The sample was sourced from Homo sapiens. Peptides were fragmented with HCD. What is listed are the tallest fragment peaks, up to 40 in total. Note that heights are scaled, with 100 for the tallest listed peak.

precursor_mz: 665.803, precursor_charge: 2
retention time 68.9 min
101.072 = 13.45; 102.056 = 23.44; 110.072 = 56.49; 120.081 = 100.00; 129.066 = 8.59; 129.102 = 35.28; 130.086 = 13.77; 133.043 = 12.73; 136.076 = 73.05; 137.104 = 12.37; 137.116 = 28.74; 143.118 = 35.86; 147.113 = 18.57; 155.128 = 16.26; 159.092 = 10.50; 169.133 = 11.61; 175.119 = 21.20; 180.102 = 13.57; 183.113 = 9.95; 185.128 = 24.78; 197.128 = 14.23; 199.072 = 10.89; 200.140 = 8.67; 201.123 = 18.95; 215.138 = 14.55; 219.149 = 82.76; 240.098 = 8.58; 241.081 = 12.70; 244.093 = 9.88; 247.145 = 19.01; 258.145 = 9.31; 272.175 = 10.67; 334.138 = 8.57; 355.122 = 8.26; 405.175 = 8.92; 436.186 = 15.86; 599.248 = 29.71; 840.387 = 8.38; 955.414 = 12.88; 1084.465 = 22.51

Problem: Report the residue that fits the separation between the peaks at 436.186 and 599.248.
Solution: Observed difference: 163.062. Matching residue: tyrosine (Y). Residue mass: 163.063.

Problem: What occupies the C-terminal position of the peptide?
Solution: K = lysine.

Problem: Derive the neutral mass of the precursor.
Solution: Using (m/z − 1.00728) × 2, the mass is 1329.591 Da.

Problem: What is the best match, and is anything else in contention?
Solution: FVEDQIYC(cam)EK
Posterior probability: 99%

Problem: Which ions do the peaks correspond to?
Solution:
y1	147.113
y3	436.186
y4	599.248
y6	840.387
y7	955.414
y8	1084.465
b2	247.145
y1-H2O	129.102
y1-NH3	130.086
y2-H2O	258.145
a2	219.149
int. DQ	244.093
Q immonium	101.072
E immonium	102.056
F immonium	120.081
C(cam) immonium	133.043
Y immonium	136.076

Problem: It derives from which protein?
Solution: PDZ and LIM domain protein 1 (PDLIM1, O00151), residues 300 to 309.

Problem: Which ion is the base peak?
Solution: m/z 120.081 is assigned as F immonium, that is, the immonium ion of phenylalanine.

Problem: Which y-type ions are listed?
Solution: y1, y3, y4, y6, y7 and y8.